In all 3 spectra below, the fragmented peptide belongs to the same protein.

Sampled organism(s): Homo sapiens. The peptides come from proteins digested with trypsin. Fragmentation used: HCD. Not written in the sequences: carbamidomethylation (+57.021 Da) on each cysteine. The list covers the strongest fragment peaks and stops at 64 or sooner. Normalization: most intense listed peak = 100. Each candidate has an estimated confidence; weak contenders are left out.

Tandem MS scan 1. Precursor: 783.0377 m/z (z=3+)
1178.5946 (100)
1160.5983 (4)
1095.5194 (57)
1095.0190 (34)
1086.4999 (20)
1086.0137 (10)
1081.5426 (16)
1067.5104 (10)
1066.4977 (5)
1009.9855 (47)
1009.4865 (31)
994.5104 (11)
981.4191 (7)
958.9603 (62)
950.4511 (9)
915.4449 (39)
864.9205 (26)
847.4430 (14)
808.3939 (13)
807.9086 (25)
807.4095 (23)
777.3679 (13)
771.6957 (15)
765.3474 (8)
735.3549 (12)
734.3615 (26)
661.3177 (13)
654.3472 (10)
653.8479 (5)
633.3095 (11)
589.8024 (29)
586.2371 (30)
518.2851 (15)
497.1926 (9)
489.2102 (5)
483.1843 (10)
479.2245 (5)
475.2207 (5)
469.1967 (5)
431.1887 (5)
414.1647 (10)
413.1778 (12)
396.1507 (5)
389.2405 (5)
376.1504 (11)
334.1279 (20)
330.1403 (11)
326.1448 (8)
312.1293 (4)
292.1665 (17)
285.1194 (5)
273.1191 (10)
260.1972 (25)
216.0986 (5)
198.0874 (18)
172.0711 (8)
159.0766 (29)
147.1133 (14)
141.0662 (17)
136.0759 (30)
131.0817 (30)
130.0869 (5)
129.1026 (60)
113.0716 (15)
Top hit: GTGNTSTDGSYKPSFLTDQ[Deamidated]ELK (almost certain, 99%)
Peak assignments: 147.1133 -> y1, 260.1972 -> y2, 389.2405 -> y3, 518.2851 -> y4, 633.3095 -> y5, 734.3615 -> y6, 847.4430 -> y7, 994.5104 -> y8, 1081.5426 -> y9, 1178.5946 -> y10, 589.8024 -> y10^2, 653.8479 -> y11^2, 807.4095 -> y14^2, 864.9205 -> y15^2, 915.4449 -> y16^2, 958.9603 -> y17^2, 1009.4865 -> y18^2, 1066.4977 -> y19^2, 1095.0190 -> y20^2, 159.0766 -> b2, 216.0986 -> b3, 330.1403 -> b4, 431.1887 -> b5, 129.1026 -> y1-H2O, 130.0869 -> y1-NH3, 950.4511 -> y17-NH3^2, 1086.0137 -> y20-H2O^2, 1086.4999 -> y20-NH3^2, 141.0662 -> b2-H2O, 198.0874 -> b3-H2O, 312.1293 -> b4-H2O, 413.1778 -> b5-H2O, 414.1647 -> b5-NH3, 131.0817 -> a2, 777.3679 -> p-NH3^3, 172.0711 -> internal-GN, 273.1191 -> internal-TGN, 292.1665 -> internal-YK, 661.3177 -> internal-PSFLTD, 136.0759 -> imm(Y), 807.9086 -> y14^2 iso1, 1009.9855 -> y18^2 iso1, 1095.5194 -> y20^2 iso1

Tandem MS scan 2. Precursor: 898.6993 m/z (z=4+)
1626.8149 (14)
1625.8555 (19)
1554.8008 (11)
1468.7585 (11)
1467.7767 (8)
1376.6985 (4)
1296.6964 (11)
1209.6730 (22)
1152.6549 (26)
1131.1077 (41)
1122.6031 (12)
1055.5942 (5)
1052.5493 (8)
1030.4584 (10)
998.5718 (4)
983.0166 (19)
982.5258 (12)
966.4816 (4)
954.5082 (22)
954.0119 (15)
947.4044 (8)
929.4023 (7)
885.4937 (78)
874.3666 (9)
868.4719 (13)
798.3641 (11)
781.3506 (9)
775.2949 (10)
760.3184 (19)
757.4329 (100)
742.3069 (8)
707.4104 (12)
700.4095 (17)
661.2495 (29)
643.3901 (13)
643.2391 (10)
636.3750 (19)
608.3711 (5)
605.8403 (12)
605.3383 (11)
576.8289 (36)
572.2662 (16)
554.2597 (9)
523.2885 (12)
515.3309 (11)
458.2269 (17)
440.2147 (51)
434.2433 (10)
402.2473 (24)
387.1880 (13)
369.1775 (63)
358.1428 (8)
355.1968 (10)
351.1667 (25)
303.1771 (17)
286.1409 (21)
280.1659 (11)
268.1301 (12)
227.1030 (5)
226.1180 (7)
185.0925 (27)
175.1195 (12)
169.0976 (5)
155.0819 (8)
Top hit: [Acetyl]-AATTANPEMTSDVPSLGPAIASGNSGPGIQGGGAIVQR (almost certain, 99%)
Peak assignments: 175.1195 -> y1, 303.1771 -> y2, 402.2473 -> y3, 515.3309 -> y4, 643.3901 -> y6, 700.4095 -> y7, 757.4329 -> y8, 885.4937 -> y9, 998.5718 -> y10, 1055.5942 -> y11, 1152.6549 -> y12, 576.8289 -> y12^2, 1209.6730 -> y13, 605.3383 -> y13^2, 1296.6964 -> y14, 1467.7767 -> y16, 1554.8008 -> y17, 1625.8555 -> y18, 954.0119 -> y21^2, 982.5258 -> y22^2, 1131.1077 -> y25^2, 185.0925 -> b2, 286.1409 -> b3, 387.1880 -> b4, 458.2269 -> b5, 572.2662 -> b6, 798.3641 -> b8, 929.4023 -> b9, 1030.4584 -> b10, 868.4719 -> y9-NH3, 1122.6031 -> y25-NH3^2, 268.1301 -> b3-H2O, 369.1775 -> b4-H2O, 440.2147 -> b5-H2O, 554.2597 -> b6-H2O, 155.0819 -> internal-GP, 169.0976 -> internal-PA, 226.1180 -> internal-GPA, 227.1030 -> internal-PE, 355.1968 -> internal-PSLG, 358.1428 -> internal-PEM, 523.2885 -> internal-PSLGPA, 661.2495 -> internal-PEMTSD, 605.8403 -> y13^2 iso1, 954.5082 -> y21^2 iso1

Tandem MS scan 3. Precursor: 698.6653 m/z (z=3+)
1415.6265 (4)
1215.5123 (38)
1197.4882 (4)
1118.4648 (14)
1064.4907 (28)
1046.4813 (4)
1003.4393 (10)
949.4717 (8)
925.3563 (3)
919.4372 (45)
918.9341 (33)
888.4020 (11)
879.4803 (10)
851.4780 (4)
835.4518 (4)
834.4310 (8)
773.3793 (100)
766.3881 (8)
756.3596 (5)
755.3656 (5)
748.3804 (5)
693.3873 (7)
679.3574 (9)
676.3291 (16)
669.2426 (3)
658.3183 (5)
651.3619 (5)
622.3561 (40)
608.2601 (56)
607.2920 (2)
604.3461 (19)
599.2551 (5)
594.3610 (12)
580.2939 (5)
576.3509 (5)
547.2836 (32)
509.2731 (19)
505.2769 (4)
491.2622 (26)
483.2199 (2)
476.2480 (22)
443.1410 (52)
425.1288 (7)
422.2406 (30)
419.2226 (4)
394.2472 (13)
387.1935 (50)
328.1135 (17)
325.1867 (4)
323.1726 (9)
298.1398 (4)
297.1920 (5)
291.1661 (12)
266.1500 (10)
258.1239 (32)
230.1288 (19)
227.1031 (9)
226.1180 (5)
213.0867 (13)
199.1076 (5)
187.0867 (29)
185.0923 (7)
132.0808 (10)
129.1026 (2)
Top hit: AWPPAGVSLPDDDPEAGQGSK (almost certain, 99%)
Peak assignments: 291.1661 -> y3, 419.2226 -> y4, 476.2480 -> y5, 547.2836 -> y6, 676.3291 -> y7, 773.3793 -> y8, 387.1935 -> y8^2, 888.4020 -> y9, 1003.4393 -> y10, 1118.4648 -> y11, 1215.5123 -> y12, 608.2601 -> y12^2, 1415.6265 -> y14, 918.9341 -> y19^2, 258.1239 -> b2, 580.2939 -> b6, 679.3574 -> b7, 766.3881 -> b8, 879.4803 -> b9, 129.1026 -> y1-H2O, 658.3183 -> y7-H2O, 755.3656 -> y8-H2O, 756.3596 -> y8-NH3, 599.2551 -> y12-H2O^2, 748.3804 -> b8-H2O, 230.1288 -> a2, 651.3619 -> a7, 851.4780 -> a9, 185.0923 -> internal-PD-CO, 199.1076 -> internal-PE-CO, 213.0867 -> internal-PD, 226.1180 -> internal-PAG, 227.1031 -> internal-PE, 266.1500 -> internal-PPA, 298.1398 -> internal-PEA, 323.1726 -> internal-PPAG, 325.1867 -> internal-PAGV, 328.1135 -> internal-PDD, 422.2406 -> internal-PPAGV, 443.1410 -> internal-PDDD, 483.2199 -> internal-PEAGQ, 509.2731 -> internal-PPAGVS, 919.4372 -> y19^2 iso1

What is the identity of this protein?
Aryl hydrocarbon receptor nuclear translocator (ARNT, P27540).

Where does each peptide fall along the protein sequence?
AATTANPEMTSDVPSLGPAIASGNSGPGIQGGGAIVQR (2-39), GTGNTSTDGSYKPSFLTDQELK (144-165), AWPPAGVSLPDDDPEAGQGSK (314-334).

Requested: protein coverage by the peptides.
Covered residues: 81/789 (10%).